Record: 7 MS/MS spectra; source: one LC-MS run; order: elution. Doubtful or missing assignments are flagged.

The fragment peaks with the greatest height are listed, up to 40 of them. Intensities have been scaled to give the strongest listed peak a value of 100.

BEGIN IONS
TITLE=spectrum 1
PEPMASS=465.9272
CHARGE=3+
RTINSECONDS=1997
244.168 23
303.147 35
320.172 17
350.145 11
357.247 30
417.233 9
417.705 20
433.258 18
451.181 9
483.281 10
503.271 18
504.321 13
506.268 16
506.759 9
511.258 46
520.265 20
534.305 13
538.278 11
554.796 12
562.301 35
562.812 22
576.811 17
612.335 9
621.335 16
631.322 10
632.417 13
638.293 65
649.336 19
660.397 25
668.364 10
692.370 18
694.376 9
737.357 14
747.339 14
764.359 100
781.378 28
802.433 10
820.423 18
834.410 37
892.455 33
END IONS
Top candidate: YRIESDKFLPK (0.99)
Modified residues: none | Error: +2.8 ppm | Share of listed intensity explained: 55% | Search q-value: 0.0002
Fragment assignments: 244.17 = y(2), 303.15 = b(2)-NH3, 320.17 = b(2), 357.25 = y(3), 433.26 = b(3), 504.32 = y(4), 511.26 = b(8)-H2O^2+, 520.27 = b(8)^2+, 534.31 = a(4), 562.30 = b(4), 576.81 = b(9)^2+, 621.34 = a(5), 631.32 = b(5)-H2O, 632.42 = y(5), 649.34 = b(5), 747.34 = b(6)-NH3, 764.36 = b(6), 892.46 = b(7)

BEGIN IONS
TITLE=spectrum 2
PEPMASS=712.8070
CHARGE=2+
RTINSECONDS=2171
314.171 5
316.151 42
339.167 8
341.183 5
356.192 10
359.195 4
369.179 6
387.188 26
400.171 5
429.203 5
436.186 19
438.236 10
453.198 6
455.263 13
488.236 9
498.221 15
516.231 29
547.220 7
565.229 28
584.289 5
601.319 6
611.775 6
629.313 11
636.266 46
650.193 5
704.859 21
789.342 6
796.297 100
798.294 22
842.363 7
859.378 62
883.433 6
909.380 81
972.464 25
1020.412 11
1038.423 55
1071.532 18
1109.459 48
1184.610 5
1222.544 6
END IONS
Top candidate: SDLAELC(cam)AEC(cam)EK (0.99)
Modified residues: carbamidomethylation on C7 and carbamidomethylation on C10 | Error: +2.5 ppm | Share of listed intensity explained: 71% | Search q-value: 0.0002
Fragment assignments: 314.17 = int. LAE, 316.15 = b(3), 359.20 = a(4), 369.18 = b(4)-H2O, 387.19 = b(4), 436.19 = y(3), 488.24 = a(5), 498.22 = b(5)-H2O, 516.23 = b(5), 547.22 = y(4)-H2O, 565.23 = y(4), 601.32 = a(6), 611.78 = y(10)^2+, 629.31 = b(6), 636.27 = y(5), 789.34 = b(7), 796.30 = y(6), 909.38 = y(7), 1020.41 = y(8)-H2O, 1038.42 = y(8), 1109.46 = y(9), 1222.54 = y(10)

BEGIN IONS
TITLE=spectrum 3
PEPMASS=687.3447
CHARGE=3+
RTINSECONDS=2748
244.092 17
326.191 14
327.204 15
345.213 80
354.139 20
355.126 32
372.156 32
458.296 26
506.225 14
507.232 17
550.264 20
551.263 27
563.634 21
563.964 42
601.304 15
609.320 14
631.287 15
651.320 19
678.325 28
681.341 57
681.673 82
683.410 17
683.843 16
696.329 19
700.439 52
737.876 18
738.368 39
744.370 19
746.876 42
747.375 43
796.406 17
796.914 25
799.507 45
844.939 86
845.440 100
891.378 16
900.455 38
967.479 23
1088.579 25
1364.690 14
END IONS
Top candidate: QDQPVQFEC(cam)EVNKIPTK (0.99)
Modified residues: carbamidomethylation on C9 | Error: +3.8 ppm | Share of listed intensity explained: 79% | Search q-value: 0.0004
Fragment assignments: 244.09 = b(2), 327.20 = y(3)-H2O, 345.21 = y(3), 354.14 = b(3)-H2O, 355.13 = b(3)-NH3, 372.16 = b(3), 458.30 = y(4), 550.26 = b(5)-H2O, 609.32 = y(10)^2+, 678.33 = b(6)-H2O, 681.34 = precursor-H2O^3+, 681.67 = precursor-NH3^3+, 683.41 = y(6)-NH3, 696.33 = b(6), 700.44 = y(6), 737.88 = y(12)-H2O^2+, 738.37 = y(12)-NH3^2+, 746.88 = y(12)^2+, 747.38 = y(12)^2+ iso1, 796.41 = y(13)^2+, 796.91 = y(13)^2+ iso1, 799.51 = y(7), 844.94 = y(14)^2+, 845.44 = y(14)^2+ iso1, 900.46 = y(15)-NH3^2+, 1088.58 = y(9), 1364.69 = y(11)

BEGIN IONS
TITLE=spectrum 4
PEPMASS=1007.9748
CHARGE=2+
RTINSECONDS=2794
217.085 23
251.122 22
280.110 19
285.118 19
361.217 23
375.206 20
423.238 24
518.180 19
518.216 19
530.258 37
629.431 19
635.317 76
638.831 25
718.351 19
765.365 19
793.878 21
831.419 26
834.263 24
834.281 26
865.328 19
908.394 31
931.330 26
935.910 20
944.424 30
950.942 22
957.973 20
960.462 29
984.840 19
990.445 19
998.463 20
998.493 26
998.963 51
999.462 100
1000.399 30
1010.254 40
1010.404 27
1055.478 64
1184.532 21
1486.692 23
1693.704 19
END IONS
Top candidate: KGESQTSLEFSGEPDFTR (0.90)
Modified residues: none | Error: +3.5 ppm | Share of listed intensity explained: 42% | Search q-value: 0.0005
Fragment assignments: 423.24 = y(3), 530.26 = b(5), 635.32 = y(5), 718.35 = b(7), 831.42 = b(8), 908.39 = y(8), 960.46 = b(9), 998.96 = precursor-H2O^2+, 999.46 = precursor-NH3^2+, 1055.48 = y(9), 1184.53 = y(10)

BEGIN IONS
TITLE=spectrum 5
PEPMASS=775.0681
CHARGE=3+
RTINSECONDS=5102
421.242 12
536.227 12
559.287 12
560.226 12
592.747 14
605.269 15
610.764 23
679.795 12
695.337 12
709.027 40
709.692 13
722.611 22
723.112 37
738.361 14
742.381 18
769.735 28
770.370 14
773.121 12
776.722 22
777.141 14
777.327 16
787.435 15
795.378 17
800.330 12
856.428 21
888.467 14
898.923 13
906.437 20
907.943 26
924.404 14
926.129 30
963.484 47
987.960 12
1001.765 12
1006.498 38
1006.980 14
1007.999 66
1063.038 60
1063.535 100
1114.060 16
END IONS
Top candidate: VVLSLNSAISTFKPDVQDMMK (0.60) / anything else (0.40)
Fragment assignments: 709.03 = y(19)^3+, 770.37 = y(13)^2+, 906.44 = y(16)^2+, 1006.50 = y(18)^2+, 1063.04 = y(19)^2+, 1063.54 = y(19)^2+ iso1

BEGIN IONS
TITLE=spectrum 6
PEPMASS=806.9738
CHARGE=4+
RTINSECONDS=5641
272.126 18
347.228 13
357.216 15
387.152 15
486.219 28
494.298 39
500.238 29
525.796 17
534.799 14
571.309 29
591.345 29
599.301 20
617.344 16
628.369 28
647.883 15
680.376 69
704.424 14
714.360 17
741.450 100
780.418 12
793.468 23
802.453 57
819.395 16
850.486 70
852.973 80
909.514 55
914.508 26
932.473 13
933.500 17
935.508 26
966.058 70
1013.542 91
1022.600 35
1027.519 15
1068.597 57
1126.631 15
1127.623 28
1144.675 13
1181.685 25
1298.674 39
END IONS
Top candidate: KGELSLIPTELIILTPTLHQLPSLHYGLK (0.90)
Modified residues: none | Error: +2.4 ppm | Share of listed intensity explained: 49% | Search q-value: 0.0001
Fragment assignments: 525.80 = b(10)-H2O^2+, 534.80 = b(10)^2+, 591.35 = b(11)^2+, 617.34 = y(5), 628.37 = b(6), 647.88 = b(12)^2+, 704.42 = b(13)^2+, 741.45 = b(7), 802.45 = y(14)^2+, 852.97 = y(15)^2+, 909.51 = y(16)^2+, 914.51 = y(8), 966.06 = y(17)^2+, 1022.60 = y(18)^2+, 1068.60 = b(10), 1181.69 = b(11)

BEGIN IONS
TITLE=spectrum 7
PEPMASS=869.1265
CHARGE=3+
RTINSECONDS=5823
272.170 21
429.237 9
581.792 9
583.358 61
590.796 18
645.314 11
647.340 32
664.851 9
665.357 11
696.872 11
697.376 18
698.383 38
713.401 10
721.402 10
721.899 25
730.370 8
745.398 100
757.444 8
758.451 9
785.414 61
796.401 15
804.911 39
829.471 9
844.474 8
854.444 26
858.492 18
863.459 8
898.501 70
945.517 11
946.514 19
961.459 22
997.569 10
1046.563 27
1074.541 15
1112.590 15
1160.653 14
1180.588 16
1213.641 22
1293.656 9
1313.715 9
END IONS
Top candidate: ITHEIDELTQIVTDVISDPTLPR (0.90)
Modified residues: none | Error: -2.7 ppm | Share of listed intensity explained: 59% | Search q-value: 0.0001
Fragment assignments: 272.17 = y(2), 429.24 = int. IVTD, 581.79 = b(10)-H2O^2+, 583.36 = y(5), 590.80 = b(10)^2+, 647.34 = b(11)^2+, 696.87 = b(12)^2+, 697.38 = b(12)^2+ iso1, 698.38 = y(6), 713.40 = y(13)^2+, 785.41 = y(7), 796.40 = b(14)-NH3^2+, 804.91 = b(14)^2+, 854.44 = b(15)^2+, 863.46 = precursor-NH3^3+, 898.50 = y(8), 997.57 = y(9), 1112.59 = y(10), 1180.59 = b(10), 1213.64 = y(11)

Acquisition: Taxon: Adineta vaga. Sample conditions: material: whole animal soluble protein extract. The sample was digested using trypsin. Mass spectrometer used: timsTOF Pro.